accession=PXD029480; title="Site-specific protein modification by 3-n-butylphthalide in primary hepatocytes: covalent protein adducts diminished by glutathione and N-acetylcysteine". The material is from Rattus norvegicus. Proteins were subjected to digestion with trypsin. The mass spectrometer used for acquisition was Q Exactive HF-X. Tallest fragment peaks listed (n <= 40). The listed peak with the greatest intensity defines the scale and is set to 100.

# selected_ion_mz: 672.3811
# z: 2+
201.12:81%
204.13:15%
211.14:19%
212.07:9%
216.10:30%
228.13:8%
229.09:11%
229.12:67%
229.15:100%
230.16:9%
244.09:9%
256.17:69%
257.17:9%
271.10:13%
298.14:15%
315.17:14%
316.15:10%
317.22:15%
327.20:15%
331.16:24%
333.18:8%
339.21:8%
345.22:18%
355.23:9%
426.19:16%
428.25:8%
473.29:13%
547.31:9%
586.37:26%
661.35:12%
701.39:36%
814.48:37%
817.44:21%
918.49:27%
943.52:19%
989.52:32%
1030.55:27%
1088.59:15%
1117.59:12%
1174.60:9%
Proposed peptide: GVVVATGVNTEIGK
Confidence: 99%
Runners-up: none
Chemical formula: C58H102N16O20; Monoisotopic mass: 1342.7456 Da; Precursor error: +1.5 ppm; Measured neutral mass: 1342.748 Da
Annotation: y3 at 317.22, y5 at 547.31, y6 at 661.35, y8 at 817.44, y9 at 918.49, y10 at 989.52, y11 at 1088.59, b3 at 256.17, b4 at 355.23, y4-H2O at 428.25